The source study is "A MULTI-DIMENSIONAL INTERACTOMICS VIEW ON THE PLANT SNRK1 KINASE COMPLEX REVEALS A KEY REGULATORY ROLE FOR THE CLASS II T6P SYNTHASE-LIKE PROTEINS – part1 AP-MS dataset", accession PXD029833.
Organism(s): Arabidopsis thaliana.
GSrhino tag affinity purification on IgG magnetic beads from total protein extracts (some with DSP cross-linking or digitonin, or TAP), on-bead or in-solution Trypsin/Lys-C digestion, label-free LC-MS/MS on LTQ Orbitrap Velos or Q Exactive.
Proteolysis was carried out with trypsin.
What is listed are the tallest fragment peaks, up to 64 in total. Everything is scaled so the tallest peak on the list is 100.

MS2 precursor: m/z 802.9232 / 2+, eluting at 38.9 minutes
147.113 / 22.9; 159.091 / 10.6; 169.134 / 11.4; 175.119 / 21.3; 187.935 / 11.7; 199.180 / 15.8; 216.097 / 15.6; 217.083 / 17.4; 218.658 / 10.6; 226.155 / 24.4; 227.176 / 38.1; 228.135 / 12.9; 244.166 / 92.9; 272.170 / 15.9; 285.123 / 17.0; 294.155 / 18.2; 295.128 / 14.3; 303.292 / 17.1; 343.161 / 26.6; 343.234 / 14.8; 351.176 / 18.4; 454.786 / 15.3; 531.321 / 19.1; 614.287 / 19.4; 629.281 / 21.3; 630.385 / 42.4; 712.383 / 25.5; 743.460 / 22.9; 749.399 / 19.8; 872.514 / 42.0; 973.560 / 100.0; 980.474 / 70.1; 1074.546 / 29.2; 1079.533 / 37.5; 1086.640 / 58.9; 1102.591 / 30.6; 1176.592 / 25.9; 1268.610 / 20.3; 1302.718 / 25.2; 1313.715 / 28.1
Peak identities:
y(1) +K: 147.113
y(2) +P: 244.166
y(3) +V: 343.234
y(5) +ST: 531.321
y(6) +V: 630.385
y(7) +I: 743.460
y(8) +E: 872.514
y(9) +T: 973.560
y(10) +L: 1086.640
y(12) +SE: 1302.718
b(3) +GAS: 216.097
b(11): 1074.546
y(2)-H2O: 226.155
b(4)-H2O: 285.123
b(7)-H2O: 614.287
int SE: 217.083
Hits: {"GASSSELTEIVSTVPK": "99%"}
Chemical formula: C68H117N17O27
Mass error: +0.9 ppm
Matched intensity: 51%
Backbone bonds with an ion: 11 of 15
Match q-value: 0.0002
Observed mass: 1603.832 Da
Stretches of unproven order: G1-S3, S5-E6, S12-T13